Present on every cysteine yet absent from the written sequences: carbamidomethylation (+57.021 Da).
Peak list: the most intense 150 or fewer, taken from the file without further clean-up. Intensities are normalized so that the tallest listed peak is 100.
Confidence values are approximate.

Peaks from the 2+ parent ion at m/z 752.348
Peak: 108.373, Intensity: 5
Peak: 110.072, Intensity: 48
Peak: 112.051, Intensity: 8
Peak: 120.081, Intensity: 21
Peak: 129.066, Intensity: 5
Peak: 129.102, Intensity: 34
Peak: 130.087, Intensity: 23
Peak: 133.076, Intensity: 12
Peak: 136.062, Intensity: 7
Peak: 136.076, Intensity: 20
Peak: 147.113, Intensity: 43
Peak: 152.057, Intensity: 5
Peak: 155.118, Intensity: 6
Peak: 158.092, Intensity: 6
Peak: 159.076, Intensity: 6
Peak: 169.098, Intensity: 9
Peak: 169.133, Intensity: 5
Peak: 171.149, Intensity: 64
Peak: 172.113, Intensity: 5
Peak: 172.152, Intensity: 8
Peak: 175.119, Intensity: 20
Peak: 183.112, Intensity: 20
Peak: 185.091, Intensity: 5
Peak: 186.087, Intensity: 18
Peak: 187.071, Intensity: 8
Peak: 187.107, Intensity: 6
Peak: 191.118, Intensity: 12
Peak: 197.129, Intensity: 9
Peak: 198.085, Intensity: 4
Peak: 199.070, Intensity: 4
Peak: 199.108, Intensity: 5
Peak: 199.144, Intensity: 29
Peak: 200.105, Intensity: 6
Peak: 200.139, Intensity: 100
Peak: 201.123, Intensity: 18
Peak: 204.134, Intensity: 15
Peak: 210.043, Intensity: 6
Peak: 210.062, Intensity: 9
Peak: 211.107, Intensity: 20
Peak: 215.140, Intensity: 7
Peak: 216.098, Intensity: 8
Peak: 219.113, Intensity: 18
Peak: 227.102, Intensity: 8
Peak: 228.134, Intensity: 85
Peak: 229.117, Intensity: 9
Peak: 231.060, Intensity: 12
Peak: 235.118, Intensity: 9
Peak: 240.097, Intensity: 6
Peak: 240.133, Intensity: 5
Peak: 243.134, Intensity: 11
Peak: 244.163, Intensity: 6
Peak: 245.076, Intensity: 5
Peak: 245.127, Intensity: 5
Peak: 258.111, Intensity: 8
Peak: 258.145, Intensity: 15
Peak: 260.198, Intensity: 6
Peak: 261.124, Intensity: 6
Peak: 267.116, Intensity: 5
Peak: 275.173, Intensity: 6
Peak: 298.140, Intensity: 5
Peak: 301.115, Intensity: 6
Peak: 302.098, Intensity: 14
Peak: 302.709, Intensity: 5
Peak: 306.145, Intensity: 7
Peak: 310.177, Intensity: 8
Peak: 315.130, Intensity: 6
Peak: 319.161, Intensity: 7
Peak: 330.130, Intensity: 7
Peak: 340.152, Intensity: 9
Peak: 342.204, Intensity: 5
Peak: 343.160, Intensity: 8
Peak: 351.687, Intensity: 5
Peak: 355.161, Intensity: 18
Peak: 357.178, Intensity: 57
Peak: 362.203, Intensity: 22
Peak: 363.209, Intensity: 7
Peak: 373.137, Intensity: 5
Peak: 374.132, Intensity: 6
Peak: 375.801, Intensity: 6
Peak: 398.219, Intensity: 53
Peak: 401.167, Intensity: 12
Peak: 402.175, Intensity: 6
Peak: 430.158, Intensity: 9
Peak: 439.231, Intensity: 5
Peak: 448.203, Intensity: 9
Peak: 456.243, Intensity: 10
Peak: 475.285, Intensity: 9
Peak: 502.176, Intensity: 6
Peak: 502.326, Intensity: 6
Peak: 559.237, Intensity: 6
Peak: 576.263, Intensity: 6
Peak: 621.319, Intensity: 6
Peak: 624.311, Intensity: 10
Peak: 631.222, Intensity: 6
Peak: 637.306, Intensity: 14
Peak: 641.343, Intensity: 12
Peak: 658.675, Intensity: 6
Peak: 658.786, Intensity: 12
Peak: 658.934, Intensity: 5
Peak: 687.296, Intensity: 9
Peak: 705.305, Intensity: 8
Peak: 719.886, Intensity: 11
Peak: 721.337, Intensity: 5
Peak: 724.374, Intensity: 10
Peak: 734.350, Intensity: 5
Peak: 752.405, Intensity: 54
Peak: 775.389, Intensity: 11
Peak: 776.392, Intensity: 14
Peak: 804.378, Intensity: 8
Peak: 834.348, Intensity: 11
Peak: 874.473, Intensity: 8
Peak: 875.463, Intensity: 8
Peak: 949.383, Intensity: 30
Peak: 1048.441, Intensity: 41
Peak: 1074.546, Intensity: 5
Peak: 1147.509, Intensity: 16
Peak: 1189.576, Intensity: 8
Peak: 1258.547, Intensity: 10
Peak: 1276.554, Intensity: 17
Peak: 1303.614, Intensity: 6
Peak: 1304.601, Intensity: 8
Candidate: NLEVVDEEQEDGK
Confidence in the match: 99%
Also possible: none in contention
Calculated monoisotopic mass: 1502.6736 Da | Matched intensity: 38% | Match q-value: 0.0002 | Source protein: K+/Cl-Cotransporter (kcc-2, H2KZC3) | Precursor neutral mass: 1502.681 Da | Stretches of unproven order: N1-L2
Assignments: 129.102 -> y1-H2O | 130.087 -> y1-NH3 | 147.113 -> y1 | 187.107 -> y2-NH3 | 200.139 -> a2 | 204.134 -> y2 | 211.107 -> b2-NH3 | 228.134 -> b2 | 302.098 -> EDG internal | 319.161 -> y3 | 340.152 -> b3-NH3 | 342.204 -> LEV internal | 357.178 -> b3 | 373.137 -> QED internal | 430.158 -> QEDG internal | 448.203 -> y4 | 456.243 -> b4 | 502.176 -> DEEQ internal | 559.237 -> y5-NH3 | 576.263 -> y5 | 687.296 -> y6-H2O | 705.305 -> y6 | 834.348 -> y7 | 949.383 -> y8 | 1048.441 -> y9 | 1147.509 -> y10 | 1258.547 -> y11-H2O | 1276.554 -> y11

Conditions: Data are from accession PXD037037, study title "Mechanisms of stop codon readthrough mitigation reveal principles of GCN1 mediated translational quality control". Organisms in this study: Caenorhabditis elegans and Homo sapiens. Enzyme used for proteolysis: trypsin. Instrument and fragmentation method: Q Exactive HF, HCD.